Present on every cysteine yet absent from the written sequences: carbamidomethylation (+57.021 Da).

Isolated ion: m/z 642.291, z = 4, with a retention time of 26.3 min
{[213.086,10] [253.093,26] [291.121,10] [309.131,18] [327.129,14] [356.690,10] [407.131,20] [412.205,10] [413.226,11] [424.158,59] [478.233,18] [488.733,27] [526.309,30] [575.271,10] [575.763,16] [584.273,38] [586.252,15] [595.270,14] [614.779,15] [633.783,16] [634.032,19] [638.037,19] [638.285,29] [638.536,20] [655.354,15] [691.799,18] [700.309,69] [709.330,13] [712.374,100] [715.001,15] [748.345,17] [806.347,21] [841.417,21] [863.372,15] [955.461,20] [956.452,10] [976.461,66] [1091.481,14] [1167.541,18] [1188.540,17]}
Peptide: NGHDPGRGHQDLDPDNEGELRHT
Confidence in the match: 90%
Modifications: none | Matched intensity: 77% | Backbone bonds with an ion: 10 of 22 | Source protein: Zinc transporter ZIP10 (SLC39A10, Q9ULF5) | Organism: Homo sapiens | Observed mass: 2565.135 Da | Residues whose order the peaks leave open: N1-H3, P5-D11, L12-D13, P14-D15, R21-T23
Fragment annotation: 213.086 internal-DP | 253.093 internal-HD | 291.121 b3-H2O | 309.131 b3 | 327.129 internal-PDN | 356.690 y6^2 | 407.131 b4-NH3 | 412.205 y7-H2O^2 | 413.226 y3 | 424.158 b4 | 478.233 y8^2 | 526.309 y4 | 575.271 y10-H2O^2 | 575.763 y10-NH3^2 | 584.273 y10^2 | 586.252 b11^2 | 633.783 b12-H2O^2 | 638.037 precursor-NH3^4 | 638.285 precursor-NH3^4 iso1 | 638.536 precursor-NH3^4 iso2 | 655.354 y5 | 691.799 b13-NH3^2 | 700.309 b13^2 | 712.374 y6 | 715.001 y19^3 | 806.347 b15^2 | 841.417 y7 | 863.372 b16^2 | 955.461 y8 | 1167.541 y10

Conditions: organism=Homo sapiens. Fragmentation | HCD.